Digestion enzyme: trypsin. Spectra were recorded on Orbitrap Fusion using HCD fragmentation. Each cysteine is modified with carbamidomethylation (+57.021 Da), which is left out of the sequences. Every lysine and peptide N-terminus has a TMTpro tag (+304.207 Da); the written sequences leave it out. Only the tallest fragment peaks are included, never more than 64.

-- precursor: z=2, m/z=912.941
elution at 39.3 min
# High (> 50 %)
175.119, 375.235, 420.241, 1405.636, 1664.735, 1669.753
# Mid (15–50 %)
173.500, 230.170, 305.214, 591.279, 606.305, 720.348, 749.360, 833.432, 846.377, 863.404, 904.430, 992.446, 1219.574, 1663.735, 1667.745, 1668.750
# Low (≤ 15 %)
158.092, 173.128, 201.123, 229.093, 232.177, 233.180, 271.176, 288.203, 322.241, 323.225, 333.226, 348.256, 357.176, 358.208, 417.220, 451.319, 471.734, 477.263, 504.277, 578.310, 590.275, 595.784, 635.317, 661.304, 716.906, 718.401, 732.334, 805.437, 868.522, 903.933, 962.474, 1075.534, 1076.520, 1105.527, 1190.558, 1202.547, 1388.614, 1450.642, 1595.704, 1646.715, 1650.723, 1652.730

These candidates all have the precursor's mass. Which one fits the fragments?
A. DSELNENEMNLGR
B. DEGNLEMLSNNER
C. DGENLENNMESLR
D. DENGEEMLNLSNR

DGENLENNMESLR, labeled C.

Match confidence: 0.99
Annotation: 175.119 -> y1 +R | 288.203 -> y2 +L | 375.235 -> y3 +S | 504.277 -> y4 +E | 635.317 -> y5 +M | 749.360 -> y6 +N | 863.404 -> y7 +N | 992.446 -> y8 +E | 1105.527 -> y9 +L | 1219.574 -> y10 +N | 1405.636 -> y12 +GE | 420.241 -> b1 +D | 477.263 -> b2 +G | 606.305 -> b3 +E | 720.348 -> b4 +N | 833.432 -> b5 +L | 962.474 -> b6 +E | 1076.520 -> b7 +N | 1190.558 -> b8 +N | 1450.642 -> b10 +ME | 158.092 -> y1-NH3 | 271.176 -> y2-NH3 | 358.208 -> y3-NH3 | 732.334 -> y6-NH3 | 846.377 -> y7-NH3 | 1202.547 -> y10-NH3 | 1388.614 -> y12-NH3 | 578.310 -> a3 | 805.437 -> a5 | 903.933 -> p-H2O^2 | 904.430 -> p-NH3^2 | 173.128 -> int SL-CO | 201.123 -> int SL | 229.093 -> int NN | 357.176 -> int ENL | 305.214 -> cleaved tag